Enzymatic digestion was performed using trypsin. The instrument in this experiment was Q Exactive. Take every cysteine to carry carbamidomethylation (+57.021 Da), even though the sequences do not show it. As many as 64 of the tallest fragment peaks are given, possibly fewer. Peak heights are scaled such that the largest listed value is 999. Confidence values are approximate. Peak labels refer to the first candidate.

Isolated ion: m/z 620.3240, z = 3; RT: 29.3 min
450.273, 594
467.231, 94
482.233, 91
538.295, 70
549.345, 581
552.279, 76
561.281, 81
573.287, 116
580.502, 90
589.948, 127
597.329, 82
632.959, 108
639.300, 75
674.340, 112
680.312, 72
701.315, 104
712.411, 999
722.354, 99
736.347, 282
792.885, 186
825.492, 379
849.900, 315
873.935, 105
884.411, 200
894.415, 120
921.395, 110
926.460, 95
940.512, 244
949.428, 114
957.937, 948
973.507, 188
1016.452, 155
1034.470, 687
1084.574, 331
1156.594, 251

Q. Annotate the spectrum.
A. 450.273 is y4 | 549.345 is y5 | 712.411 is y6 | 825.492 is y7 | 940.512 is y8 | 1084.574 is y10 | 573.287 is b5 | 674.340 is b6 | 1034.470 is b10 | 1016.452 is b10-H2O | 467.231 is internal YVGF

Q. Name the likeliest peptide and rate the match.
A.
* LSKEDTTGSDLYVGFVK 99%

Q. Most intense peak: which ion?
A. m/z 712.411 is labelled y6, which refers to the last 6 residues (YVGFVK), charge 1+.